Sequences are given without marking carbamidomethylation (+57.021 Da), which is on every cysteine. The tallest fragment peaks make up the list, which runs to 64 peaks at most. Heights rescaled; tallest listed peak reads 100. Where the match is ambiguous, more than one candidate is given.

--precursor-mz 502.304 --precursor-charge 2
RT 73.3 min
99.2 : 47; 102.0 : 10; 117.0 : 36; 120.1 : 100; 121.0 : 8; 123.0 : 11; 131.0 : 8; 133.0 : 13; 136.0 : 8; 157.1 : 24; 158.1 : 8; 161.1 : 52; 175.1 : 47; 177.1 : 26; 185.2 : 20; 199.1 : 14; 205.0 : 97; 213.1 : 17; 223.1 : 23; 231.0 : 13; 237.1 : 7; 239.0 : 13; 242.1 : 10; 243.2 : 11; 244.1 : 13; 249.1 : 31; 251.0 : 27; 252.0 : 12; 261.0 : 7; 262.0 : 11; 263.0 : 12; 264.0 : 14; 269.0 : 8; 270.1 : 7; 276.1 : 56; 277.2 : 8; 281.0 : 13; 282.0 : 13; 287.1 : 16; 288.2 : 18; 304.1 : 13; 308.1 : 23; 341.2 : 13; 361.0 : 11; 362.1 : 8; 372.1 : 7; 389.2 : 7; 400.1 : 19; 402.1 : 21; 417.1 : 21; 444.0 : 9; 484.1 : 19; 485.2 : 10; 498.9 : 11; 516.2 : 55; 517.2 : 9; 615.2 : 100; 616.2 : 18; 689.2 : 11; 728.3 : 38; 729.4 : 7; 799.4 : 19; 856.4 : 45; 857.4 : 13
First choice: FGAIVVLER
P(correct): 0.99
Modified residues: none
Calculated mass: 1002.5862 Da
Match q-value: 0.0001
Protein: Putative Gp5 baseplate hub subunit and tail lysozyme (ORF207, F1D1N1)
Position in protein: 162-170
Precursor neutral mass: 1002.593 Da
Stretches of unproven order: none
Marked peaks:
99.2 : 47 "unassigned"; 102.0 : 10 "unassigned"; 117.0 : 36 "unassigned"; 120.1 : 100 "unassigned"; 121.0 : 8 "unassigned"; 123.0 : 11 "unassigned"; 131.0 : 8 "unassigned"; 133.0 : 13 "unassigned"; 136.0 : 8 "unassigned"; 157.1 : 24 "y1-H2O"; 158.1 : 8 "unassigned"; 161.1 : 52 "unassigned"; 175.1 : 47 "y1"; 177.1 : 26 "a2"; 185.2 : 20 "unassigned"; 199.1 : 14 "unassigned"; 205.0 : 97 "b2"; 213.1 : 17 "unassigned"; 223.1 : 23 "unassigned"; 231.0 : 13 "unassigned"; 237.1 : 7 "unassigned"; 239.0 : 13 "unassigned"; 242.1 : 10 "unassigned"; 243.2 : 11 "unassigned"; 244.1 : 13 "unassigned"; 249.1 : 31 "unassigned"; 251.0 : 27 "unassigned"; 252.0 : 12 "unassigned"; 261.0 : 7 "unassigned"; 262.0 : 11 "unassigned"; 263.0 : 12 "unassigned"; 264.0 : 14 "unassigned"; 269.0 : 8 "unassigned"; 270.1 : 7 "unassigned"; 276.1 : 56 "b3"; 277.2 : 8 "unassigned"; 281.0 : 13 "unassigned"; 282.0 : 13 "unassigned"; 287.1 : 16 "unassigned"; 288.2 : 18 "unassigned"; 304.1 : 13 "y2"; 308.1 : 23 "y5++"; 341.2 : 13 "unassigned"; 361.0 : 11 "unassigned"; 362.1 : 8 "unassigned"; 372.1 : 7 "b4-NH3"; 389.2 : 7 "b4"; 400.1 : 19 "y3-NH3 or y7++"; 402.1 : 21 "unassigned"; 417.1 : 21 "y3"; 444.0 : 9 "unassigned"; 484.1 : 19 "unassigned"; 485.2 : 10 "unassigned"; 498.9 : 11 "unassigned"; 516.2 : 55 "y4"; 517.2 : 9 "y4 isotope"; 615.2 : 100 "y5"; 616.2 : 18 "y5 isotope"; 689.2 : 11 "unassigned"; 728.3 : 38 "y6"; 729.4 : 7 "y6 isotope"; 799.4 : 19 "y7"; 856.4 : 45 "y8"; 857.4 : 13 "y8 isotope"

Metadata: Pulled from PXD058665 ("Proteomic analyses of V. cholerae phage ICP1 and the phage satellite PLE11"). Species in the dataset: Vibrio cholerae O1 biovar El Tor str. N16961 and Vibrio phage ICP1_2006_E. The proteins had been digested by trypsin. Instrument and fragmentation method: Orbitrap Fusion Lumos, HCD. Fragments were measured at unit resolution, so match them within 0.5 m/z.